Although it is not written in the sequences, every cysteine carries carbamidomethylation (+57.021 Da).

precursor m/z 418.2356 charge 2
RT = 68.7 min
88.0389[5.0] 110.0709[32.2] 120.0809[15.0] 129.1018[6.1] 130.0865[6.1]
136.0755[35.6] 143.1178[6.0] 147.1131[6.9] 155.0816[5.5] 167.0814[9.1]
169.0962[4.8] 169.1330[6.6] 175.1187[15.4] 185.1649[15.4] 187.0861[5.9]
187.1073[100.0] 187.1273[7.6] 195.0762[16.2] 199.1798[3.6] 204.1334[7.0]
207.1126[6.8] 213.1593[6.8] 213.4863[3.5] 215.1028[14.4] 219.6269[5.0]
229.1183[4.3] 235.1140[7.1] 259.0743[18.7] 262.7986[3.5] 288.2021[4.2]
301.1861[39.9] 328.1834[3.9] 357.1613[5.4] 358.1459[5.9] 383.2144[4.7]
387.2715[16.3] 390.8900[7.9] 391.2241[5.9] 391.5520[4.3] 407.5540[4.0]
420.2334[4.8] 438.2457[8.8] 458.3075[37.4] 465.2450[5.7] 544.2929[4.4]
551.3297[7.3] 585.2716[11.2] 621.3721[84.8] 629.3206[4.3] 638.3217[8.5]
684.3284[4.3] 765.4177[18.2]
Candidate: DVYAVLR
Estimated probability: 0.99
Runners-up: n/a
Modified residues: none | Matched intensity: 49% | Backbone bonds with an ion: 5 of 6 | Observed mass: 834.457 Da | Order taken from the database: D1-V2
Peak assignments:
175.1187	y1
288.2021	y2
387.2715	y3
458.3075	y4
621.3721	y5
215.1028	b2
88.0389	a1
187.1073	a2
185.1649	int VL-CO
213.1593	int VL
136.0755	imm(Y)

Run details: Sample source (organism): Cricetulus griseus. The protein sample was treated with trypsin for digestion. Fragmentation by HCD; spectra measured on Orbitrap Eclipse.